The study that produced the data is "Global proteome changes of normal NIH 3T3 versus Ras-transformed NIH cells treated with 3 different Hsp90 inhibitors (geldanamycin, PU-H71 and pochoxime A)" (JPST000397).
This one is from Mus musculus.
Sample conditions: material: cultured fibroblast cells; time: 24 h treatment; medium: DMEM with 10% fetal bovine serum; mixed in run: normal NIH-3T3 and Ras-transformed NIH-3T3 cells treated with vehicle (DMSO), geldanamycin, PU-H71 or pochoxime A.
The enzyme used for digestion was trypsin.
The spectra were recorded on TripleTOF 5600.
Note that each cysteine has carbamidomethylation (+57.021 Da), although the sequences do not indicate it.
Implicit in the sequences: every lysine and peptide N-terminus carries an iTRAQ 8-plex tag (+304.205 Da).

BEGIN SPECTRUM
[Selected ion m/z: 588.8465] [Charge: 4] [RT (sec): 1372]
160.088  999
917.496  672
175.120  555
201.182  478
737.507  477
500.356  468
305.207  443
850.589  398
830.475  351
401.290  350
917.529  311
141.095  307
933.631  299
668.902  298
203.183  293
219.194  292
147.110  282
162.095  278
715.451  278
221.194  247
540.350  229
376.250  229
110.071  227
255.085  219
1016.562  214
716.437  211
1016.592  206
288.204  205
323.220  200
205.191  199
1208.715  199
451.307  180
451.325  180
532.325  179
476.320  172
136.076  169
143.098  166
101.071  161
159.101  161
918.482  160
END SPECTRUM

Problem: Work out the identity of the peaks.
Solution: 175.120 -> y1 +R; 288.204 -> y2 +I; 401.290 -> y3 +L; 500.356 -> y4 +V; 715.451 -> y6 +SQ; 830.475 -> y7 +D; 917.496 -> y8 +S; 1016.562 -> y9 +V; 737.507 -> b1 +K; 850.589 -> b2 +L; 476.320 -> b3(2+) +T; 540.350 -> b4(2+) +Q; 1208.715 -> b5 +E; 668.902 -> b6(2+) +Q; 933.631 -> b3-H2O; 918.482 -> b11-NH3(2+); 101.071 -> Imm-Q

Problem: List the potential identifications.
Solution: KLTQEQVSDSQVLIR
Probability correct: 0.99

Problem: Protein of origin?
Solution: ER membrane protein complex subunit 3 (Emc3, Q99KI3), residues 43 to 57.

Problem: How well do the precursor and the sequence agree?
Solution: Compared with the calculated m/z (588.8481), the error amounts to -2.8 ppm.

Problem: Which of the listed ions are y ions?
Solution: y1, y2, y3, y4, y6, y7, y8 and y9.

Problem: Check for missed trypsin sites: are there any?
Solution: Total missed: 1 (after K1).